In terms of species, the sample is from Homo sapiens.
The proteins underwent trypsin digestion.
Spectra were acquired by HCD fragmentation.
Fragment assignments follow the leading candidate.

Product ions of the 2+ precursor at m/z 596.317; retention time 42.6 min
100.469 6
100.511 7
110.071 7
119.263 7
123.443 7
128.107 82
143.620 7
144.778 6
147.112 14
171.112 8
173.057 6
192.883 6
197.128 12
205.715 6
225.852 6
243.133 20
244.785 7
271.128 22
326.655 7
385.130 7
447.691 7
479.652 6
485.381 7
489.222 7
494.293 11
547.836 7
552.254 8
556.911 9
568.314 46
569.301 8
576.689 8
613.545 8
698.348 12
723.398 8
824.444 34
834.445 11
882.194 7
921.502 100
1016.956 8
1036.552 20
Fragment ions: [(147.112, "y1"), (494.293, "y4"), (723.398, "y6"), (824.444, "y7"), (921.502, "y8"), (271.128, "b2"), (128.107, "a1"), (243.133, "a2")]
Potential peptides:
#1 [Acetyl]-LDPTQTSFLK [99%]
Modified residues: acetylation on the N-terminus | Chemical formula: C54H86N12O18 | Theoretical neutral mass: 1190.6183 Da | Share of listed intensity explained: 50% | Cleavages seen: 5 of 9 | Protein match: Protein NDRG2 (NDRG2, Q9UN36) | Position in protein: 278-287 | Organism: Homo sapiens | Residues whose order the peaks leave open: L1-D2, Q5-T6, S7-L9